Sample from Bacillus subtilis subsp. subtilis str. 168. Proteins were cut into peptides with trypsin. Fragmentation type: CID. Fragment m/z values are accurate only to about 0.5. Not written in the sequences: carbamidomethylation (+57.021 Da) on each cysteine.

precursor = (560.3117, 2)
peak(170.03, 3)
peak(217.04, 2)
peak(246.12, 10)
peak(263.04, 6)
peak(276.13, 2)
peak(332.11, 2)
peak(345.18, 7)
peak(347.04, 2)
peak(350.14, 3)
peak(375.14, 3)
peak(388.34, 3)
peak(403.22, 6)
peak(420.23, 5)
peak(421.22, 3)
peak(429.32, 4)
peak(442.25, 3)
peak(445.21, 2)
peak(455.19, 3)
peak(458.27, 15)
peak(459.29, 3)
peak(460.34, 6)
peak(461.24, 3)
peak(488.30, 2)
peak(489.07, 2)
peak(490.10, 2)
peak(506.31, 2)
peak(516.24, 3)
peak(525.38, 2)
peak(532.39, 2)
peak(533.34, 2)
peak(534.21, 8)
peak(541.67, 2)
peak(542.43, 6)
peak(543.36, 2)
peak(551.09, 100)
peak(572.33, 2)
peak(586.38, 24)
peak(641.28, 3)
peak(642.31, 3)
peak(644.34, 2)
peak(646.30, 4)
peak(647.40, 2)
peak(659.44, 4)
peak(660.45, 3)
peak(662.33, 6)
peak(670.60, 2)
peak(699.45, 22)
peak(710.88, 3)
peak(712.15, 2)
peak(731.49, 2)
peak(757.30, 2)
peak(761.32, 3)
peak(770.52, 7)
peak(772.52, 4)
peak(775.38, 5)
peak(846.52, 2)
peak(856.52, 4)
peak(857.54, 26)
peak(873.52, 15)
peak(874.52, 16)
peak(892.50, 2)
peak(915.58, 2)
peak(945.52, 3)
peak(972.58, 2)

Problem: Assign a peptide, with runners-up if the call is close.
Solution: FDSALQLVAR (very high)

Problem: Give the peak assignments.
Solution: prec-H2O(2+) (551.09), y8 (857.54), y5 (586.38), y6 (699.45), b8 (874.52), y4 (458.27), y2 (246.12), b5 (534.21), y3 (345.18), y7 (770.52), b2 (263.04), b6 (662.33), b4-H2O (403.22), b7 (775.38), b8-H2O (856.52), y8(2+) (429.32), b5-H2O (516.24), b9 (945.52), b3 (350.14), y4 isotope (459.29), b6-H2O (644.34)